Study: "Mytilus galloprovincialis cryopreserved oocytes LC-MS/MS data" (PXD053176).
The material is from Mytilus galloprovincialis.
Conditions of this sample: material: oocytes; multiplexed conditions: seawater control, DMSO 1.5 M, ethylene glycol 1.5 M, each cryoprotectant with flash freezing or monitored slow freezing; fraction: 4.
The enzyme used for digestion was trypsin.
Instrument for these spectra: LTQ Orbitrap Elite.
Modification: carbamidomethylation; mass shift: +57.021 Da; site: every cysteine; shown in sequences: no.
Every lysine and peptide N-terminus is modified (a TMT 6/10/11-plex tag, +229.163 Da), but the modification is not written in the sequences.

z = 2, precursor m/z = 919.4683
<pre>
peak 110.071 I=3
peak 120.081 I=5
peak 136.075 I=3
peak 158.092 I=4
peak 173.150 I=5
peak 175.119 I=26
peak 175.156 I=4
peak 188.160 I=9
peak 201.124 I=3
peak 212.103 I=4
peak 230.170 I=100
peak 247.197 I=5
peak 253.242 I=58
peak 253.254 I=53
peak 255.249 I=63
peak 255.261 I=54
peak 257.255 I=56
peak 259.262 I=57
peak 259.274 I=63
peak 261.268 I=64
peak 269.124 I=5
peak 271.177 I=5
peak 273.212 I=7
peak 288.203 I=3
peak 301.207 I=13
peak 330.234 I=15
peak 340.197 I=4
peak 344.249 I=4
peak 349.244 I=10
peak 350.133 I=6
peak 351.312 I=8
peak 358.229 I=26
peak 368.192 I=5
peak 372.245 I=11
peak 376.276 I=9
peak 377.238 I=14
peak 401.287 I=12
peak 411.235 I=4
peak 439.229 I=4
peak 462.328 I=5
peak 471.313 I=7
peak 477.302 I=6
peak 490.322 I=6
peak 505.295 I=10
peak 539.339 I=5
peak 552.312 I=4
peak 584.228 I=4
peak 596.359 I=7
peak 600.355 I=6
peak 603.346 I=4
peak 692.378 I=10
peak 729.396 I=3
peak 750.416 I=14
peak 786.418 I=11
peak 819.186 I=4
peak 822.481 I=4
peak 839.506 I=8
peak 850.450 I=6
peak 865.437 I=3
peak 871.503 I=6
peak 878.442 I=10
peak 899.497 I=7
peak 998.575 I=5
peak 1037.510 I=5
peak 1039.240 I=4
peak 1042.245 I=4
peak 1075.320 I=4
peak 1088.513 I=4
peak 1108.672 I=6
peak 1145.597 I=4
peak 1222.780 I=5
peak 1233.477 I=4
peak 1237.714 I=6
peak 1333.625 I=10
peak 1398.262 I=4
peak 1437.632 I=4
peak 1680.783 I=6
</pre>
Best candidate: QFPNQEDFSDIIR
Estimated confidence: 90%
PTMs: only the fixed ones; Elemental formula: C79[13C]4H125N20[15N]O26; Error: +0.6 ppm; Matched intensity: 24%; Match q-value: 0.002; Observed mass: 1836.922 Da; Residues whose order the peaks leave open: P3-E6, S9-D10
Fragment assignments:
120.081	imm(F)
158.092	y1-NH3
175.119	y1
230.170	whole tag
271.177	y2-NH3
288.203	y2
330.234	a1
358.229	b1
401.287	y3
477.302	a2
505.295	b2
603.346	y5
750.416	y6
865.437	y7
1088.513	b7
1333.625	y11
1437.632	b10